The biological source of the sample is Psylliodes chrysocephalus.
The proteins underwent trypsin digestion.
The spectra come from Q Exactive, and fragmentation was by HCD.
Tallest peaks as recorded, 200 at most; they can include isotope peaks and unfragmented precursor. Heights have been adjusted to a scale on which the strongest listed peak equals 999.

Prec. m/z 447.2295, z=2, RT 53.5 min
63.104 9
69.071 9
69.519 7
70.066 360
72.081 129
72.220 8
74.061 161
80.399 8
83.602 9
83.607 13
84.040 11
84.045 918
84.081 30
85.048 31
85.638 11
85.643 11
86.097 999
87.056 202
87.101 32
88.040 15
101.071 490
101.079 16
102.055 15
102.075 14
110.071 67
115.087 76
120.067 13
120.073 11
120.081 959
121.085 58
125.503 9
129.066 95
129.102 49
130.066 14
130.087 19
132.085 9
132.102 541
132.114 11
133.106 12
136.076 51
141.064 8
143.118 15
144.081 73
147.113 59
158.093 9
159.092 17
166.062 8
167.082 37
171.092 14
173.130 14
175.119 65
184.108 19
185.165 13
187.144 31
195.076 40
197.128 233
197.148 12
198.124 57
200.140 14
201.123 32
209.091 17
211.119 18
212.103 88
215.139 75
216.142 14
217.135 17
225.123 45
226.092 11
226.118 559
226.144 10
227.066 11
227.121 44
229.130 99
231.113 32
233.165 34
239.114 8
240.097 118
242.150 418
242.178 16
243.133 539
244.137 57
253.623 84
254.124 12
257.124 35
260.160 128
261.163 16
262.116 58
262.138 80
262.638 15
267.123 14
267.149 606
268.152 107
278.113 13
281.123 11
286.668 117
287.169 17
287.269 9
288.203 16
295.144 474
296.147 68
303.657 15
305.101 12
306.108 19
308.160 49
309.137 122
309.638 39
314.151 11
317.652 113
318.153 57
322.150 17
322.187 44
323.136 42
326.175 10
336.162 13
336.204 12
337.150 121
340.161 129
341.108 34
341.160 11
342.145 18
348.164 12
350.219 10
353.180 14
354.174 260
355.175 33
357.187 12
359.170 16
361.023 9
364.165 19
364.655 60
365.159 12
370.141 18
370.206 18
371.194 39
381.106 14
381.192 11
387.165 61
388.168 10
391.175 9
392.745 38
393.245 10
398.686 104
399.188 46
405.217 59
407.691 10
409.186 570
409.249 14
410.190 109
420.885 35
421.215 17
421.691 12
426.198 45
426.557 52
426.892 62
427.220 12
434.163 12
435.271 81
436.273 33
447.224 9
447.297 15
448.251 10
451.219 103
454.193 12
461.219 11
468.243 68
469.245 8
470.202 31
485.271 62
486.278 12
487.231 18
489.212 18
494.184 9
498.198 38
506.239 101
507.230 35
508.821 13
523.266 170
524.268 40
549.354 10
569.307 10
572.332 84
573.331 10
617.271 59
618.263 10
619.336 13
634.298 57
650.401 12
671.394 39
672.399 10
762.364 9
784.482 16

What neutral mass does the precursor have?
In daltons, 892.444, from (m/z − 1.00728) × 2.

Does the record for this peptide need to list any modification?
Negative.

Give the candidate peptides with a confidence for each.
FFNPQQL - very likely

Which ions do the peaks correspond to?
132.10 (y(1)), 260.16 (y(2)), 485.27 (y(4)), 295.14 (b(2)), 409.19 (b(3)), 506.24 (b(4)), 634.30 (b(5)), 242.15 (y(2)-H2O), 243.13 (y(2)-NH3), 370.21 (y(3)-H2O), 371.19 (y(3)-NH3), 468.24 (y(4)-NH3), 391.18 (b(3)-H2O), 489.21 (b(4)-NH3), 617.27 (b(5)-NH3), 267.15 (a(2)), 381.19 (a(3)), 184.11 (int. NP-CO), 198.12 (int. PQ-CO), 212.10 (int. NP), 226.12 (int. PQ), 229.13 (int. QQ-CO), 257.12 (int. QQ), 262.12 (int. FN), 340.16 (int. NPQ), 354.17 (int. PQQ), 359.17 (int. FNP), 487.23 (int. FNPQ), 70.07 (imm. P), 84.05 (imm. Q-NH3), 86.10 (imm. L/I), 87.06 (imm. N), 101.07 (imm. Q), 120.08 (imm. F), 85.05 (imm. Q-NH3+i), 87.10 (imm. L/I+i), 102.08 (imm. Q+i), 121.09 (imm. F+i), 133.11 (y(1)+i), 227.12 (int. PQ+i), 244.14 (y(2)-NH3+i), 261.16 (y(2)+i), 268.15 (a(2)+i), 296.15 (b(2)+i), 355.18 (int. PQQ+i), 410.19 (b(3)+i), 469.25 (y(4)-NH3+i), 486.28 (y(4)+i)

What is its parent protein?
Uncharacterized protein (PSYICH_LOCUS1702, A0A9P0CBI3), residues 301 to 307.